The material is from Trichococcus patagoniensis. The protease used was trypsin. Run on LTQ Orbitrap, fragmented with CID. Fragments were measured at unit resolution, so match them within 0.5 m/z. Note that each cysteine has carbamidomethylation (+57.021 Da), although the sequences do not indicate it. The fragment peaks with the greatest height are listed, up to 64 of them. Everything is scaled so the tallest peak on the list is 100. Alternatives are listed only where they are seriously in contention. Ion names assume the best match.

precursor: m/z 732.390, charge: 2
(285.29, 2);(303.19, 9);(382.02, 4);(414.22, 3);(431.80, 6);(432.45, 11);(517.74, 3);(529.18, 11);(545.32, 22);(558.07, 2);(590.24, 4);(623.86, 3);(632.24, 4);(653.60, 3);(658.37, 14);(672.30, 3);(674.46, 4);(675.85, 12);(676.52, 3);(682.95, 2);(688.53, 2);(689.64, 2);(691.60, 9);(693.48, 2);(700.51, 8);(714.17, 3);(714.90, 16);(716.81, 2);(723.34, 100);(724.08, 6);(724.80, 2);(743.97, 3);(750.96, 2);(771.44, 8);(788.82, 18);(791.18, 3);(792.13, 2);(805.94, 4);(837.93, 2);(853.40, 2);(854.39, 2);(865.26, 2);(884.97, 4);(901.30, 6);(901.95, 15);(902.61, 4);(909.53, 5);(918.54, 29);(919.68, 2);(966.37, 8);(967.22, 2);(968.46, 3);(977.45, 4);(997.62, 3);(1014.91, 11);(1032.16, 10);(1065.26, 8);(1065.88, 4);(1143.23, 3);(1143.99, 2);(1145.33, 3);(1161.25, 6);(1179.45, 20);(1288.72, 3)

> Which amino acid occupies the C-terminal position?
R, that is, arginine.

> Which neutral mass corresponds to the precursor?
Neutral mass = 2 × (m/z − 1.00728) = 1462.765 Da.

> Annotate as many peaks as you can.
p-H2O(2+) = 723.34; y7 = 918.54; y4 = 545.32; y9 = 1179.45; y5 = 658.37; y3 = 432.45; b5-NH3 = 529.18; y2 = 303.19; y6 = 771.44; b4-NH3 = 382.02; y3-H2O = 414.22; y7 iso1 = 919.68

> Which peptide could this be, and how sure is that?
QGVNFM[+15.9949]ILLEQR 99%